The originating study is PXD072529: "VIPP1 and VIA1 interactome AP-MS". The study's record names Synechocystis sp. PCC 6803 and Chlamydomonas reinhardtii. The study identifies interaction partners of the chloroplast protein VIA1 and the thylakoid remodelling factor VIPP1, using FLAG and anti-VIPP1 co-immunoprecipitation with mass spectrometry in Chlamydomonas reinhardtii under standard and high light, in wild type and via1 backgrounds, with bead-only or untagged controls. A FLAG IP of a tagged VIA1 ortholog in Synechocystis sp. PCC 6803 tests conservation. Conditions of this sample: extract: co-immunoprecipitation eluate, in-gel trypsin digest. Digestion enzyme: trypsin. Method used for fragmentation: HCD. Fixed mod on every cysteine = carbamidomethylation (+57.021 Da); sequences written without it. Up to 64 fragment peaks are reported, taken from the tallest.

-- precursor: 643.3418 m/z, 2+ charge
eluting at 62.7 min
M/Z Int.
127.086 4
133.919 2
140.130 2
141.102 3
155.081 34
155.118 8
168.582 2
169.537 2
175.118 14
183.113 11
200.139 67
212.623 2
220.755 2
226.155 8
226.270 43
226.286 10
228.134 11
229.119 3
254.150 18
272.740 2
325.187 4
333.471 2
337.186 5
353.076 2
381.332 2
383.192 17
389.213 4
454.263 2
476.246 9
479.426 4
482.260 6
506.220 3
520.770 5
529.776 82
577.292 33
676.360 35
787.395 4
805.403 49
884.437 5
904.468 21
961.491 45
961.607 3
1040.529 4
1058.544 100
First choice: NLPGVEVTSVDR
Est. probability: 99%
Mods: none
Monoisotopic mass: 1284.6674 Da
Precursor mass error: +1.3 ppm
Matched intensity: 82%
Cleavages seen: 9 of 11
Precursor neutral mass: 1284.669 Da
Order not fixed by the main ion series: N1-L2, V10-D11
Assigned peaks: 175.118: y1 | 389.213: y3 | 476.246: y4 | 577.292: y5 | 676.360: y6 | 805.403: y7 | 904.468: y8 | 961.491: y9 | 1058.544: y10 | 529.776: y10^2+ | 228.134: b2 | 325.187: b3 | 787.395: y7-H2O | 1040.529: y10-H2O | 520.770: y10-H2O^2+ | 200.139: a2 | 127.086: internal-PG-CO | 155.081: internal-PG | 229.119: internal-VE | 254.150: internal-PGV | 383.192: internal-PGVE | 482.260: internal-PGVEV